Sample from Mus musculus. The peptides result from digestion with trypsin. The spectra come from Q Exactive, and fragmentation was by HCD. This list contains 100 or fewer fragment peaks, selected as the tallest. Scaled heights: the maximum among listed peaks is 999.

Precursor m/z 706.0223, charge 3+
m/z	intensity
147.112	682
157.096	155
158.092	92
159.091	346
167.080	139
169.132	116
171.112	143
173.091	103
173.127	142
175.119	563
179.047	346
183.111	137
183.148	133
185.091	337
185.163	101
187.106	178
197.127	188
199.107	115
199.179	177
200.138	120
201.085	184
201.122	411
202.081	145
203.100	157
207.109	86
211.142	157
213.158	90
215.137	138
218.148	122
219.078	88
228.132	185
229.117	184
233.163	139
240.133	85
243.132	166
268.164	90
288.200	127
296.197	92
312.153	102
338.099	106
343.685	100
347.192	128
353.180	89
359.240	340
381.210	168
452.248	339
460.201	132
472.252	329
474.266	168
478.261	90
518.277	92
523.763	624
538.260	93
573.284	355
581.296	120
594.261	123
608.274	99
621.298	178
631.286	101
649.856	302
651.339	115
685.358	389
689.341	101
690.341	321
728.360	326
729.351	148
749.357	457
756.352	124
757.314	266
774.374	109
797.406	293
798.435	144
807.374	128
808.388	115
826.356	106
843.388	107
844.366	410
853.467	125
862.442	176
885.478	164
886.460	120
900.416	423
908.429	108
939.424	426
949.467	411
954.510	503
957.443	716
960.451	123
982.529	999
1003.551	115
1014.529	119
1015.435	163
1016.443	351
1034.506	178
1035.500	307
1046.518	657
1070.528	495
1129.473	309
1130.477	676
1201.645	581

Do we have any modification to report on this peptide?
Yes, record oxidation on M15.

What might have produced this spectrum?
SNSPAHYSLLPSLQM[Oxidation]DALR (confidence 99%)

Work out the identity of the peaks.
{"y1": 175.12, "y2": 288.20, "y3": 359.24, "y4": 474.27, "y5": 621.30, "y6": 749.36, "y7": 862.44, "y8": 949.47, "y9": 1046.52, "y9^2": 523.76, "b2": 202.08, "b6": 594.26, "b7": 757.31, "b8": 844.37, "b9": 957.44, "b10": 1070.53, "y1-NH3": 158.09, "y6-CH4SO": 685.36, "y8-CH4SO": 885.48, "y9-CH4SO": 982.53, "b8-H2O": 826.36, "b9-H2O": 939.42}

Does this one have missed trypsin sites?
Zero missed sites.

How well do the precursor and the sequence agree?
The error is +1.5 ppm, given a calculated m/z of 706.0212.